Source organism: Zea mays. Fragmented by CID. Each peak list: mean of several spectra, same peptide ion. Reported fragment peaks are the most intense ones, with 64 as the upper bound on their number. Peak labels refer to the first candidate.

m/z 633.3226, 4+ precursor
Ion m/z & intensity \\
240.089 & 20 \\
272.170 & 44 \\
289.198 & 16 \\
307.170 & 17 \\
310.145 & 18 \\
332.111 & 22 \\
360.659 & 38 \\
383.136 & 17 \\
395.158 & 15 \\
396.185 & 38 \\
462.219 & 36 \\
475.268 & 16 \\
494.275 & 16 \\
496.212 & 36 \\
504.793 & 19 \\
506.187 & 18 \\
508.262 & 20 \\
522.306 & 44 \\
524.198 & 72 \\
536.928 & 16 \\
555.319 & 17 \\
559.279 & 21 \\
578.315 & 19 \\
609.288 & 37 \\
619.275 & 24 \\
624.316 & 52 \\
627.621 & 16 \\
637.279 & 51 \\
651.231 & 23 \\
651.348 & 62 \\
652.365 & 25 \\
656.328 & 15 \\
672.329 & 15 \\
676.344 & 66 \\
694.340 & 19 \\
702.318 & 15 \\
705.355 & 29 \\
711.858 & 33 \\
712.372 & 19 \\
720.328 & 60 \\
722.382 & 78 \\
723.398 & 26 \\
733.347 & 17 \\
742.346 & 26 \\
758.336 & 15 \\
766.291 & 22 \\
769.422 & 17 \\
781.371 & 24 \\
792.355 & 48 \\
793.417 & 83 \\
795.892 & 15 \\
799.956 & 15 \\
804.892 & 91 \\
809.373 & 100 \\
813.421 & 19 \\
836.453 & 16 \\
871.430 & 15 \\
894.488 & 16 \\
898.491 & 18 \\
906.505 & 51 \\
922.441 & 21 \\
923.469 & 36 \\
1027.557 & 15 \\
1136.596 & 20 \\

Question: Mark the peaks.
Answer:
272.170  y2
310.145  b6-H2O++
360.659  b7-H2O++
395.158  b4
396.185  b8-H2O++
496.212  a5
506.187  b5-H2O
522.306  y4
524.198  b5
536.928  y14+++
609.288  a6
619.275  b6-H2O
624.316  y11-NH3++
637.279  b6
651.348  y5
676.344  y12++
705.355  y6-NH3
711.858  y13++
712.372  y13++ 13C
720.328  b7-H2O
722.382  y6
781.371  a8
793.417  y7
795.892  y14-H2O++
804.892  y14++
809.373  b8
906.505  y8
922.441  b9
1136.596  y10

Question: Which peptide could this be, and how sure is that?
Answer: HAADELTAIWASQTELAAELHPR - very high

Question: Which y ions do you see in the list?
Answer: y2, y4, y5, y6, y7, y8, y10, y12, y13 and y14.